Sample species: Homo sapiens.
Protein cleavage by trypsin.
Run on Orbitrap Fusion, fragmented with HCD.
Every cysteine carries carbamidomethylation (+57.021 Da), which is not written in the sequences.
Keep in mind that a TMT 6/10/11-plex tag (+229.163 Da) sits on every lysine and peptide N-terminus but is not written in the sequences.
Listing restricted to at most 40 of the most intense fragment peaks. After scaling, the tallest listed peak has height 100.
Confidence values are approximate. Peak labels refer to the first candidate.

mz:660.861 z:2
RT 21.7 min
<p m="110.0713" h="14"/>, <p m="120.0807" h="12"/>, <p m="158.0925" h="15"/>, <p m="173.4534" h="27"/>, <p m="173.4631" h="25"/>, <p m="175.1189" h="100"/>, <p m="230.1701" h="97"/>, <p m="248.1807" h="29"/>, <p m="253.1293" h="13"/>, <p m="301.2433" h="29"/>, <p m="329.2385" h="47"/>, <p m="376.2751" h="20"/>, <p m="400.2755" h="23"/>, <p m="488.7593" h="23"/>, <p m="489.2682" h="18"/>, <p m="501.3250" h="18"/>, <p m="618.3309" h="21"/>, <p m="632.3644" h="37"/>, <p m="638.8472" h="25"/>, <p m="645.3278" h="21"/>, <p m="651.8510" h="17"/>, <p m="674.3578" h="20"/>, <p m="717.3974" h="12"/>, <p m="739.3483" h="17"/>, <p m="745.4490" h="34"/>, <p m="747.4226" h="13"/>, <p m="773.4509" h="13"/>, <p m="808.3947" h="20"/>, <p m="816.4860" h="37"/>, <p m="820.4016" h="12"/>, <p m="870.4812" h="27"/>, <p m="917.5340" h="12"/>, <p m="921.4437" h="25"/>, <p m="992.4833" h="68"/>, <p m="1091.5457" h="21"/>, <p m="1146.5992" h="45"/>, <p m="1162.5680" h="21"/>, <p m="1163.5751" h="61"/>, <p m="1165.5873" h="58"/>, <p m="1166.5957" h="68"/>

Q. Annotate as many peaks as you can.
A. 175.1189 -> y1 +R | 820.4016 -> y8 | 921.4437 -> y9 +T | 992.4833 -> y10 +A | 329.2385 -> b1 +V | 400.2755 -> b2 +A | 501.3250 -> b3 +T | 632.3644 -> b4 +M | 745.4490 -> b5 +L | 816.4860 -> b6 +A | 917.5340 -> b7 +T | 1146.5992 -> b10 +GGN(deam) | 158.0925 -> y1-NH3 | 301.2433 -> a1 | 651.8510 -> p-H2O++ | 230.1701 -> intact tag

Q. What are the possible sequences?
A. {"VATMLATGGN(deam)R": 0.98}